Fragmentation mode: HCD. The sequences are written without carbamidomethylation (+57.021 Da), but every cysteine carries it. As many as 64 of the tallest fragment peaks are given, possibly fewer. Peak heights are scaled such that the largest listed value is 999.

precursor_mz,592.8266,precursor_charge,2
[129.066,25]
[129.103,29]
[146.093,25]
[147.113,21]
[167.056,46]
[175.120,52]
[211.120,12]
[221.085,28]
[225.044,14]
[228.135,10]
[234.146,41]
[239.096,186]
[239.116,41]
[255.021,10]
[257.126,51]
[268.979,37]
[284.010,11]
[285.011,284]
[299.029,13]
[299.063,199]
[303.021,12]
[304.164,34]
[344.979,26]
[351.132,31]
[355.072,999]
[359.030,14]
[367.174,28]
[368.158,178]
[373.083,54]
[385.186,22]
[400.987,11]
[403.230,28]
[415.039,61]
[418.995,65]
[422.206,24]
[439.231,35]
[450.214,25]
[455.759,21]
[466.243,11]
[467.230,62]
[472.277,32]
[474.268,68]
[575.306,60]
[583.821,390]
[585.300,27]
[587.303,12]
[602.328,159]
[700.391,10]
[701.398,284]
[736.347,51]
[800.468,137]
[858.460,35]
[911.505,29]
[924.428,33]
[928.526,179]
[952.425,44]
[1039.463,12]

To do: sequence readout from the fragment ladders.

Since the precursor at m/z 592.8266 has charge 2+, its neutral mass is 1183.639 Da.

y series (read from the C-terminus; start 19.018, water plus a proton):
y1 175.120: +156.102 = R
y2 304.164: +129.044 = E
y3 403.230: +99.066 = V
y4 474.268: +71.038 = A
y5 602.328: +128.060 = Q
y6 701.398: +99.070 = V
y7 800.468: +99.070 = V
y8 928.526: +128.058 = Q
What is left from the last y ion to MH+: 256.12 = perhaps Q + Q

Start at 1.007 (a proton) and follow the b series from the N-terminus:
b2 257.126: +256.119 = perhaps Q + Q
b3 385.186: +128.060 = Q

From these steps alone: <gap 256.119>QVVQAVER.

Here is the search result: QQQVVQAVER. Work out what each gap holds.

- QQ: calculated 256.117, observed 256.119
Peptide mass: 1183.631 Da (calculated).

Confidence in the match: 0.99
Peak labels:
175.120 y1
304.164 y2
403.230 y3
474.268 y4
602.328 y5
701.398 y6
800.468 y7
928.526 y8
257.126 b2
385.186 b3
585.300 y5-NH3
911.505 y8-NH3
455.759 y8-H2O²⁺
239.116 b2-H2O
367.174 b3-H2O
368.158 b3-NH3
466.243 b4-H2O
467.230 b4-NH3
583.821 precursor-H2O²⁺
228.135 int. QV